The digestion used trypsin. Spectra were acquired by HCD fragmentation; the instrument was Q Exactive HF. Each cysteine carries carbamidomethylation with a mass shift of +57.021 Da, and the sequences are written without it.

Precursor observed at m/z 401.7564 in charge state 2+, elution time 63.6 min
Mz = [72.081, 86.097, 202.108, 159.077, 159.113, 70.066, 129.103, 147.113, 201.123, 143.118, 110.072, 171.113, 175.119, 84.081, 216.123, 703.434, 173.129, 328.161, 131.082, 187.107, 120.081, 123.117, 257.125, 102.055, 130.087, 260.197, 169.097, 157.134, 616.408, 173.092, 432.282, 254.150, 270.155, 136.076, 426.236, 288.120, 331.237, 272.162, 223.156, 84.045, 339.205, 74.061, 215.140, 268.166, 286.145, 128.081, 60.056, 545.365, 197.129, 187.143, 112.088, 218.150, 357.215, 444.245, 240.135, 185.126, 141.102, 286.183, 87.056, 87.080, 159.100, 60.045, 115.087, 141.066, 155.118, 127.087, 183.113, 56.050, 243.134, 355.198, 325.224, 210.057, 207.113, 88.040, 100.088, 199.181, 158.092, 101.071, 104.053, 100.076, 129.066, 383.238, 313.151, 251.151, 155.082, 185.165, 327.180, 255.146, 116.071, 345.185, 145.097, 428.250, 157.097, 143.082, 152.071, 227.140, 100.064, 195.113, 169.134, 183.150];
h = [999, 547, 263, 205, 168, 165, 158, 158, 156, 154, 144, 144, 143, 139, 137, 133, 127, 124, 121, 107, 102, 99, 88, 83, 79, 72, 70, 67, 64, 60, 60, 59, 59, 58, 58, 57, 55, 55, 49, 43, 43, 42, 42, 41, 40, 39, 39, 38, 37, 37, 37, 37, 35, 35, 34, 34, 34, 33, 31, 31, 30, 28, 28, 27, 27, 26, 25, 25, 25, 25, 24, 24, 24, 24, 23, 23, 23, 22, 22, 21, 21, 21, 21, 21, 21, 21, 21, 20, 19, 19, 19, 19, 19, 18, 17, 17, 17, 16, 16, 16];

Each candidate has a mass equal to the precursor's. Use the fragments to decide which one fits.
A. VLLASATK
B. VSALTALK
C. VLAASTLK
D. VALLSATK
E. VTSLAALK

The answer is B. Number of matched b and y ions: 2 for A, 8 for B, 3 for C, 3 for D and 5 for E.

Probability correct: 0.99
Peak identities: imm. S 60.045; imm. V 72.081; imm. T 74.061; imm. K-NH3 84.081; imm. L/I 86.097; y1-H2O 129.103; y1-NH3 130.087; y1 147.113; a2 159.113; b2-H2O 169.097; b2 187.107; b3-H2O 240.135; internal-SAL-H2O 254.150; y2 260.197; internal-SAL 272.162; y3 331.237; internal-ALTA 357.215; y4 432.282; y5 545.365; y6 616.408; y7 703.434